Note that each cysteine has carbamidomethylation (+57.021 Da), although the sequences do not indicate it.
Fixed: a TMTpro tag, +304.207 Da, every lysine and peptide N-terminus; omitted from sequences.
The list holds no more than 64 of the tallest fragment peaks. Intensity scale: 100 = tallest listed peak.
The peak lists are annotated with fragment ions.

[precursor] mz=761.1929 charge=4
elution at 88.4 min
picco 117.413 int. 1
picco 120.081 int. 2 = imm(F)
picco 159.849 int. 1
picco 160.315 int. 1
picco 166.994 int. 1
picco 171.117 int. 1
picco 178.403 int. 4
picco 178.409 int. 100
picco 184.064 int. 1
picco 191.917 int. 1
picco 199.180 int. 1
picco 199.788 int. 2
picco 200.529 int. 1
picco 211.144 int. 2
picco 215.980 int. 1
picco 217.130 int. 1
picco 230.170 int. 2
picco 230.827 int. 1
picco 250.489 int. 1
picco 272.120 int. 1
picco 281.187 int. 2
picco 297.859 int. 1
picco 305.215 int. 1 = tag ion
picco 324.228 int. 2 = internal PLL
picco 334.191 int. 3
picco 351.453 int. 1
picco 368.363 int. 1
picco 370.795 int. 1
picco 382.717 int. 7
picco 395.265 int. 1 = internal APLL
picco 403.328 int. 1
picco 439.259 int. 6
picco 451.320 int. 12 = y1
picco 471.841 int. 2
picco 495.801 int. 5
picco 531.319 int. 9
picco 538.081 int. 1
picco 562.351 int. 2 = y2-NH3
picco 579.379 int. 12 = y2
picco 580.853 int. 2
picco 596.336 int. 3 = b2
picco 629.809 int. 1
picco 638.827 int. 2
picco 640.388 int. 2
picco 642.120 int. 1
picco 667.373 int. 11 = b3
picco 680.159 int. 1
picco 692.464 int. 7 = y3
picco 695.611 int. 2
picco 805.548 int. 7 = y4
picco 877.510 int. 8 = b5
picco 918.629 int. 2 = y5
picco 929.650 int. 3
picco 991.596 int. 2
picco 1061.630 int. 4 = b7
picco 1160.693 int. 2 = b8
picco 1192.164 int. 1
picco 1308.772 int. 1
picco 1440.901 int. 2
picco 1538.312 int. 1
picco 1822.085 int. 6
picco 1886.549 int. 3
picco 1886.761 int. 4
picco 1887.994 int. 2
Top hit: QYAPLLAVFSSQGQSELILLQK
Posterior probability: 0.90
Modifications: only the fixed ones; Elemental formula: C128[13C]14H231N29[15N]4O39; Mass error: -1.1 ppm; Explained intensity: 27%; Bonds covered: 10 of 21; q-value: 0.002; Protein: eIF5-mimic protein 1 (BZW2, Q9Y6E2); Residues: 324-345; Taxon: Homo sapiens; Order not shown by the fragments: Q1-Y2, P4-L5, L6-A7, F9-L17

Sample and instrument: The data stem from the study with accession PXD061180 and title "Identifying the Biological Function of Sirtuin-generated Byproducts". The sample was sourced from Homo sapiens. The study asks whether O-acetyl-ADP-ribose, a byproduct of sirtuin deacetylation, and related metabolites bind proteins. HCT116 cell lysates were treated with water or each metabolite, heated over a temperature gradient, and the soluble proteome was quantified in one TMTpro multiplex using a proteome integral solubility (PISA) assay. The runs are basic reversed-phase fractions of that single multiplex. Sample conditions: strain: HCT116; material: cell lysate; extract: soluble fraction after 48-58 °C heat gradient; multiplexed treatments: water control, O-acetyl-ADP-ribose, ADP-ribose, nicotinamide, NAD, AMP (1 mM each). Cleavage enzyme: trypsin. MS2 spectra: HCD, acquired on Orbitrap Fusion Lumos.